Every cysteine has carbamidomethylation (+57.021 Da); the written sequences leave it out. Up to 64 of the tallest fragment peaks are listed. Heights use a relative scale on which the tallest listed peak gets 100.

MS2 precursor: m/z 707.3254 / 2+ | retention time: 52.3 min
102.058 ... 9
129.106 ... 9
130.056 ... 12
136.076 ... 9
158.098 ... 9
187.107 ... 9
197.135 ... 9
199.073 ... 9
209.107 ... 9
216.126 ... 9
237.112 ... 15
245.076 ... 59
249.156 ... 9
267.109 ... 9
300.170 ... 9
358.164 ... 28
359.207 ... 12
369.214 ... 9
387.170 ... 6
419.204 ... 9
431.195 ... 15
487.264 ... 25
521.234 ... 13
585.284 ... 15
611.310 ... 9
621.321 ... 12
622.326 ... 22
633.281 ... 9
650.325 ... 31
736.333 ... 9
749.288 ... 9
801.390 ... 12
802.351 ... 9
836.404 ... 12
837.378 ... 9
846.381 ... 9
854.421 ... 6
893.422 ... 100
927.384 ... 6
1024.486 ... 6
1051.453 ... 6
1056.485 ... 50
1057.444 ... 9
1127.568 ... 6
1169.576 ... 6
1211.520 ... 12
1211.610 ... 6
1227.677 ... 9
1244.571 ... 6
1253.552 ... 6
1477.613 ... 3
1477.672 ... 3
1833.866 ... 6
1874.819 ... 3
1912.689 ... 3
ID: DELYGWYQRPS
Probability: 99%
Formula: C65H88N16O20 | Monoisotopic mass: 1412.6361 Da | Mass error: +0.1 ppm | Intensity explained: 50% | Cleavages seen: 7 of 10 | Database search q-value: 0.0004 | Measured neutral mass: 1412.636 Da | Termini: one end was not made by the enzyme | Residues whose order the peaks leave open: D1-E2, R9-S11
Fragment ions:
893.422  y7
245.076  b2
1056.485  y8
650.325  y5
358.164  b3
487.264  y4
585.284  y9++
521.234  b4
836.404  y6
359.207  y3
136.076  imm Y
1169.576  y9
927.384  b7

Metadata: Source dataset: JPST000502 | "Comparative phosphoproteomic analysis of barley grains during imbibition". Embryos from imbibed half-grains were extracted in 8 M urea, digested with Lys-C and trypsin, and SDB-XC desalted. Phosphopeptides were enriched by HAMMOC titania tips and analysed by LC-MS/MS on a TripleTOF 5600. Recorded for this sample: organism: Hordeum vulgare; strain: Golden Promise; material: embryo; extract: phosphopeptide enrichment (HAMMOC, titania). enzyme=trypsin. Run on TripleTOF 5600.